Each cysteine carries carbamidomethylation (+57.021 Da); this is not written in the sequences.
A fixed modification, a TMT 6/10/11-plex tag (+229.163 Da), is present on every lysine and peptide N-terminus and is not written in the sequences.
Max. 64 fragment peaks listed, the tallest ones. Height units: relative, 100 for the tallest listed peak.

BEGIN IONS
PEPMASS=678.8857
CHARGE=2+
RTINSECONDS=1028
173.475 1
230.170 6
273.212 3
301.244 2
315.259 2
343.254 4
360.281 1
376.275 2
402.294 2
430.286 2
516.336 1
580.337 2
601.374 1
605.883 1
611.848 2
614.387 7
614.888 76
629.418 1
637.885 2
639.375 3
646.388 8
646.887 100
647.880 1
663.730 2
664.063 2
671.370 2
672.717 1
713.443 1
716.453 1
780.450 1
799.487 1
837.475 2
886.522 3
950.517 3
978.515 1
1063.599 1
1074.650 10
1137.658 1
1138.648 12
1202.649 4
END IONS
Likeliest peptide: LSM[Oxidation]SLGM[Oxidation]K
Confidence: 0.90
Mods: oxidation on M3 and oxidation on M7
Formula: C52[13C]8H107N11[15N]2O17S2
Calculated mass: 1355.7558 Da
Precursor mass error: +0.7 ppm
Bonds covered: 5 of 7
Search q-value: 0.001
Precursor neutral mass: 1355.757 Da
Residues the ladder does not order: S4-L5, G6-M7
Fragment matches: 376.275 -> y1, 580.337 -> y3, 780.450 -> y5, 343.254 -> b1, 430.286 -> b2, 516.336 -> y3-CH4SO, 629.418 -> y4-CH4SO, 716.453 -> y5-CH4SO, 950.517 -> y7-CH4SO, 713.443 -> b5-CH4SO, 315.259 -> a1, 402.294 -> a2, 646.887 -> precursor-CH4SO^2, 230.170 -> tag ion

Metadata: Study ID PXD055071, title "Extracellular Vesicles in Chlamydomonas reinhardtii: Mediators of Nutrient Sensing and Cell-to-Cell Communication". In terms of species, the sample is from Chlamydomonas reinhardtii. Recorded for this sample: material: extracellular vesicles from culture medium. The proteins were cleaved with trypsin. How were the spectra acquired? On Orbitrap Fusion, using HCD.